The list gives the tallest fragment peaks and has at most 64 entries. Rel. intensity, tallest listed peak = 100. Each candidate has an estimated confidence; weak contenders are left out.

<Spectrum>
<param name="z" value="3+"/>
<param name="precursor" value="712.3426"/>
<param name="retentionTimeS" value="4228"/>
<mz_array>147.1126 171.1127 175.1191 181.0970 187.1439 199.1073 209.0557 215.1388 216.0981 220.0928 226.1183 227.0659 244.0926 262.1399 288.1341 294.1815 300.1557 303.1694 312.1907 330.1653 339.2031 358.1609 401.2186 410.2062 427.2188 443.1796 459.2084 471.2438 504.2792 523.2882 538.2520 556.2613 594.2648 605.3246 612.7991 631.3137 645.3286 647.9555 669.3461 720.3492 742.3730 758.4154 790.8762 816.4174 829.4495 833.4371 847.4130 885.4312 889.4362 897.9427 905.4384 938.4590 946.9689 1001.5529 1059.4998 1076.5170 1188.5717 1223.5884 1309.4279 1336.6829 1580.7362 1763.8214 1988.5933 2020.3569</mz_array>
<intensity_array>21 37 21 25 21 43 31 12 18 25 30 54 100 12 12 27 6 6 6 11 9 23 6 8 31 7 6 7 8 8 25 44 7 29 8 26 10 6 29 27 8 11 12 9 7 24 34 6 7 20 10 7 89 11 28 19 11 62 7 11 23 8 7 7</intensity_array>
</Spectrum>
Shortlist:
1. DQPTIDEIFQDLDTNKDK (confidence 99%)
PTMs: none
Calculated monoisotopic mass: 2134.0066 Da
Mass error: -0.3 ppm
Explained intensity: 72%
Precursor neutral mass: 2134.006 Da
Residues the ladder does not order: D1-Q2, D6-E7, Q10-D11, N15-K16
Peak identities: 147.1126 is y1+; 262.1399 is y2+; 504.2792 is y4+; 605.3246 is y5+; 303.1694 is y5++; 720.3492 is y6+; 833.4371 is y7+; 1076.5170 is y9+; 1223.5884 is y10+; 1336.6829 is y11+; 1580.7362 is y13+; 790.8762 is y13++; 847.4130 is y14++; 897.9427 is y15++; 631.3137 is y16+++; 244.0926 is b2+; 1059.4998 is b9+; 816.4174 is y7-NH3+; 889.4362 is y15-NH3++; 227.0659 is b2-NH3+; 538.2520 is b5-NH3+; 216.0981 is a2+; 171.1127 is int PT-CO; 181.0970 is int PT-H2O; 187.1439 is int TI-CO; 199.1073 is int PT; 215.1388 is int TI; 226.1183 is int QP; 294.1815 is int PTI-H2O; 312.1907 is int PTI; 330.1653 is int TID; 358.1609 is int IDE; 427.2188 is int PTID; 459.2084 is int TIDE; 471.2438 is int IDEI; 556.2613 is int PTIDE; 669.3461 is int PTIDEI

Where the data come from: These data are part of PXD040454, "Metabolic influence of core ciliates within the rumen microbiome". The biological material was derived from Capra hircus. Genome-centric metaproteomics of rumen fluid from lactating cattle and goats fed a control diet or a diet supplemented with corn oil and wheat starch, to describe the metabolic niches of rumen protozoa (ciliates) relative to bacteria and their link to methane emission. This dataset holds goat rumen fluid metaproteomes. Conditions of this sample: material: rumen fluid. Digestion: trypsin. Instrument for these spectra: Q Exactive HF.